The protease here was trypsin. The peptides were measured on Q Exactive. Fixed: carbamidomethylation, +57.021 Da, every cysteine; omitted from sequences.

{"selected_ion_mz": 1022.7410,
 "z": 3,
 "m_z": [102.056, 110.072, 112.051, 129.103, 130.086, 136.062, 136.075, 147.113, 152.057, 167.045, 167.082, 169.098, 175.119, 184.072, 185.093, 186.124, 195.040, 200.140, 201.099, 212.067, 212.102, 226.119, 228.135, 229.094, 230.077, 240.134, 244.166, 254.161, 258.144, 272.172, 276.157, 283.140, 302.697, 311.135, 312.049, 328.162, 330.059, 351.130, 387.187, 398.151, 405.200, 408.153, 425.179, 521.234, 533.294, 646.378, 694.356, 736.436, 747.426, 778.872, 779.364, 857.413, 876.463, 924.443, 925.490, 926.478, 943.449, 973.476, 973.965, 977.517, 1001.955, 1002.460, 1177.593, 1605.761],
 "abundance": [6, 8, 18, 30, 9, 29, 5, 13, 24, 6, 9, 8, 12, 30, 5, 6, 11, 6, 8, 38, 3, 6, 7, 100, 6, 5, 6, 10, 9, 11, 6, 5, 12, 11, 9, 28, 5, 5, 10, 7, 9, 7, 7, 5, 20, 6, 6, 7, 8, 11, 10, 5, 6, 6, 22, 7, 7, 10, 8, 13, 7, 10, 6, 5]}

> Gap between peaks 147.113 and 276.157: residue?
Observed 129.044, residue mass 129.043, matched to glutamate (E).

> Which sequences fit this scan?
NNVGGLEDS[+79.9663]PCAS[+79.9663]PTDDAETETIKEEK - 0.95

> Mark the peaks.
y1 = 147.113 | y2 = 276.157 | y3 = 405.200 | y4 = 533.294 | y5 = 646.378 | y6 = 747.426 | y7 = 876.463 | y8 = 977.517 | y10 = 1177.593 | y14 = 1605.761 | b2 = 229.094 | b3 = 328.162 | y1-H2O = 129.103 | y1-NH3 = 130.086 | y2-H2O = 258.144 | y3-H2O = 387.187 | y18-H3PO4++ = 1001.955 | b2-NH3 = 212.067 | b3-NH3 = 311.135 | b5-NH3 = 425.179 | a2 = 201.099 | int. GGL = 228.135 | imm(E) = 102.056 | y18-H3PO4++ 13C = 1002.460

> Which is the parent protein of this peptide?
GTPase activating protein (NCU06362, Q7S9U4), residues 81 to 107.